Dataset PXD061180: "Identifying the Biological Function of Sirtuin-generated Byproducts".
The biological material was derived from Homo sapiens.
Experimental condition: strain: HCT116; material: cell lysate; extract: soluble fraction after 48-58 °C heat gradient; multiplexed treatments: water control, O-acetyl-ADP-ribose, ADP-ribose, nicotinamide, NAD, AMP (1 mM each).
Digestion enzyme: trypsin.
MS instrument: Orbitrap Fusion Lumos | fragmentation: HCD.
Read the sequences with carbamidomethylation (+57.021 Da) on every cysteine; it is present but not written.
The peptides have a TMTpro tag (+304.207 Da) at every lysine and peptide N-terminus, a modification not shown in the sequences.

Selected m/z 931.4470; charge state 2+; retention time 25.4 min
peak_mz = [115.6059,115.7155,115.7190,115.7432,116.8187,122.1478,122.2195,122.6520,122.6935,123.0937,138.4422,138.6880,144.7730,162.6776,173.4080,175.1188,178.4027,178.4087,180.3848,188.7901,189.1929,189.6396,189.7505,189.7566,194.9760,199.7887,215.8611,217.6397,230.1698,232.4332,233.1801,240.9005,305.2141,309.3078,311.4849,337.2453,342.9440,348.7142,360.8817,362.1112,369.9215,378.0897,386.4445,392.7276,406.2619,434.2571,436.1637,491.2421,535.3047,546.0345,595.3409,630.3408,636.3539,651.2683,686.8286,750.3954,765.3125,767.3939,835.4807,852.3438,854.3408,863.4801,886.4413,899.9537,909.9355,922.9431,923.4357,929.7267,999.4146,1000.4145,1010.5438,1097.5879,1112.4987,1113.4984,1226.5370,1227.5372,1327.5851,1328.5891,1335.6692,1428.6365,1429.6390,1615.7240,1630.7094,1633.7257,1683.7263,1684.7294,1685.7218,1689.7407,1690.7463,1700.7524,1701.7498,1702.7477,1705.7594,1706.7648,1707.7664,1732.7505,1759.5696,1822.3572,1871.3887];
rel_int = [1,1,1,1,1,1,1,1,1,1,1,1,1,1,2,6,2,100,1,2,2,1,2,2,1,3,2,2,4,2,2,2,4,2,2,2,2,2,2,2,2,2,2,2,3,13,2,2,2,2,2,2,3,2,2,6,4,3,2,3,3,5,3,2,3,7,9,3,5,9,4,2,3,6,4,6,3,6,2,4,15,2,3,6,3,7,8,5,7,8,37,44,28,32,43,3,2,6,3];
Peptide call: ETTNIFSNCGCVR
Match confidence: good, 90%
Competing matches: none in contention
Elemental formula: C70[13C]7H125N21[15N]2O26S2
Calculated monoisotopic mass: 1860.8783 Da
Error: +0.6 ppm
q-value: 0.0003
Organism: Homo sapiens
Peak identities: y1 = 175.1188, intact tag = 305.2141, a1 = 406.2619, b1 = 434.2571, y4 = 491.2421, b2 = 535.3047, b3 = 636.3539, y5 = 651.2683, b4 = 750.3954, y6 = 765.3125, a5 = 835.4807, y7 = 852.3438, b5 = 863.4801, y8 = 999.4146, b6 = 1010.5438, b7 = 1097.5879, y9 = 1112.4987, y10 = 1226.5370, y11 = 1327.5851, y12 = 1428.6365